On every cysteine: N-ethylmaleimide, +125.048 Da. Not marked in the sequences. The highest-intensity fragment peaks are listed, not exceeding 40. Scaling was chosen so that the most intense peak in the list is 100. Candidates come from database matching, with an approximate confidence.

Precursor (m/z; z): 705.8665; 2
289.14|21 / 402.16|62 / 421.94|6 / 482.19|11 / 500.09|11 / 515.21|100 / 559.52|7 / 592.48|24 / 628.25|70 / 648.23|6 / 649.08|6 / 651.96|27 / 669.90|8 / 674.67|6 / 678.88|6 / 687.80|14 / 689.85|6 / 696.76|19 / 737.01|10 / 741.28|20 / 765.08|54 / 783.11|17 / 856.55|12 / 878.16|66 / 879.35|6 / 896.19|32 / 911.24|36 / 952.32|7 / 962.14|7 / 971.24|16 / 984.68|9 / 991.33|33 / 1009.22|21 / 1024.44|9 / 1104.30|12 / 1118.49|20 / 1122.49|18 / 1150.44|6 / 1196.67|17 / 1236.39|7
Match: EYFDDIIILNR (confidence 99%)
Formula: C65H99N15O20
Precursor mass error: -0.4 ppm
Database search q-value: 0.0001
Measured neutral mass: 1409.718 Da
Residues whose order the peaks leave open: E1-Y2
Assigned peaks: y2 at 289.14; y3 at 402.16; y4 at 515.21; y5 at 628.25; y6 at 741.28; y7 at 856.55; y8 at 971.24; y9 at 1118.49; y9(2+) at 559.52; b5 at 669.90; b6 at 783.11; b7 at 896.19; b8 at 1009.22; b9 at 1122.49; b10 at 1236.39; b3-18 at 421.94; b5-18 at 651.96; b6-18 at 765.08; b7-18 at 878.16; b8-18 at 991.33; b9-18 at 1104.30; p-18(2+) at 696.76; b7-18 isotope at 879.35

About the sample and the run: Protease: trypsin. Instrument = Orbitrap Fusion Lumos; fragmentation = CID. MS2 resolution: low (0.5 m/z tolerance).